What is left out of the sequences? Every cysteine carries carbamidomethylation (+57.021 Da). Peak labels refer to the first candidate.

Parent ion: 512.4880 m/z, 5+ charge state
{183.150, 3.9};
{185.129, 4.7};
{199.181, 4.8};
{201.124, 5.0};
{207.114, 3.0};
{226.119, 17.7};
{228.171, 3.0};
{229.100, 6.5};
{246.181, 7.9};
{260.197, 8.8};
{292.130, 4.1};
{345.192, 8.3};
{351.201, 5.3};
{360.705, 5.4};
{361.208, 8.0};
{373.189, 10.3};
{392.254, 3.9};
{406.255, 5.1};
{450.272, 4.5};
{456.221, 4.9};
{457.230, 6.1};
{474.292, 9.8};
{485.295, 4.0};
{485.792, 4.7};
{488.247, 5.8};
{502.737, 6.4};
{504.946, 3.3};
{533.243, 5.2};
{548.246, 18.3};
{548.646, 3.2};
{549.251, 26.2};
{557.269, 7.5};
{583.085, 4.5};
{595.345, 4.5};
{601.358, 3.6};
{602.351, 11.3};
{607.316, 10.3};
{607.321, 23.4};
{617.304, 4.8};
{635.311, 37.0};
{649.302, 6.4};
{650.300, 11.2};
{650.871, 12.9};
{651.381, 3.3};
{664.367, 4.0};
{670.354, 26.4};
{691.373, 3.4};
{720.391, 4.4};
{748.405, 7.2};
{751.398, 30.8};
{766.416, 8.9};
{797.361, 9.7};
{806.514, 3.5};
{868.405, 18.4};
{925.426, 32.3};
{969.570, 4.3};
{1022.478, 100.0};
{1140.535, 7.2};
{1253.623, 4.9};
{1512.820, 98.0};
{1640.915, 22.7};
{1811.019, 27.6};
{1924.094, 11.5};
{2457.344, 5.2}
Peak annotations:
260.197 → y2 +IK
650.871 → y12 2+
1512.820 → y14 +PD
504.946 → y14 3+
1640.915 → y15 +K
1811.019 → y17 +AV
1924.094 → y18 +I
2457.344 → y22
488.247 → b4
635.311 → b5 +F
748.405 → b6 +I
485.295 → y4-NH3
617.304 → b5-H2O
607.321 → a5
Call: TERTFIAVKPDGVQRGLMGEIIK (90%)
Modified residues: none
Chemical formula: C113H192N32O33S
Intensity explained: 34%
Bonds covered: 8 of 22
Neutral mass: 2557.404 Da
Order taken from the database: E2-T4, A7-V8, P10-D11, G12-I21, I22-K23

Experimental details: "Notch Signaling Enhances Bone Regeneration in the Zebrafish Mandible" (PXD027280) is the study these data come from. The sample was sourced from Danio rerio. Homogenized mandible tissue protein (200 µg) digested by FASP with LysC and trypsin, C18 desalted; nanoUPLC 180 min reversed-phase gradient on Q Exactive HF, positive ESI, Top15 data-dependent HCD. The sample: material: regenerating mandible tissue. The digesting enzyme was trypsin. Acquisition instrument: Q Exactive HF. Charge deconvolution was applied to those fragments whose charge was readable.